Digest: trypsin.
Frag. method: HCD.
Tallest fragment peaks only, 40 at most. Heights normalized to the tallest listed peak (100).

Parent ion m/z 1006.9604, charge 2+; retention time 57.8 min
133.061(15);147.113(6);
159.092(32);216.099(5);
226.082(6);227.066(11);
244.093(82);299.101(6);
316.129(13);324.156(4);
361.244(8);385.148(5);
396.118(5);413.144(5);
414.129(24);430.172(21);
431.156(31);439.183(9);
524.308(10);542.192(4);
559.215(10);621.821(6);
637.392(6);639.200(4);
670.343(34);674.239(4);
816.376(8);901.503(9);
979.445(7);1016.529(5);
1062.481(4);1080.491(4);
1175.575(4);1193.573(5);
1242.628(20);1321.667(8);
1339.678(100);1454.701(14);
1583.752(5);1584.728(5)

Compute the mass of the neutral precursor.
2011.906 Da, from (m/z − 1.00728) × 2.

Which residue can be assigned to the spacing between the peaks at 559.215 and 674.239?
The gap comes to 115.024. The residue that fits is aspartate (D), residue mass 115.027.

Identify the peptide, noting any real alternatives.
DQWEDPPEDTYLYTLK, 99%

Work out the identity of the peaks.
| m/z | ion |
|---|---|
| 147.11 | y1 |
| 159.09 | imm. W |
| 216.10 | a2 |
| 226.08 | b2-H2O |
| 227.07 | b2-NH3 |
| 244.09 | b2 |
| 316.13 | WE internal |
| 324.16 | PPE internal |
| 361.24 | y3 |
| 413.14 | b3-NH3 |
| 430.17 | b3 |
| 431.16 | WED internal |
| 439.18 | EDPP internal |
| 524.31 | y4 |
| 542.19 | b4-NH3 |
| 559.22 | b4 |
| 621.82 | y10(2+) |
| 637.39 | y5 |
| 670.34 | y11(2+) |
| 674.24 | b5 |
| 901.50 | y7 |
| 1016.53 | y8 |
| 1242.63 | y10 |
| 1321.67 | y11-H2O |
| 1339.68 | y11 |
| 1454.70 | y12 |
| 1583.75 | y13 |

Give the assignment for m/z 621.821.
Ion y10(2+) is the peak at m/z 621.821: the last 10 residues (PEDTYLYTLK), charge 2+.

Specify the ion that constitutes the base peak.
The ion observed at m/z 1339.678 is y11. It represents the last 11 residues (PPEDTYLYTLK), charge 1+.

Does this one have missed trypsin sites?
None.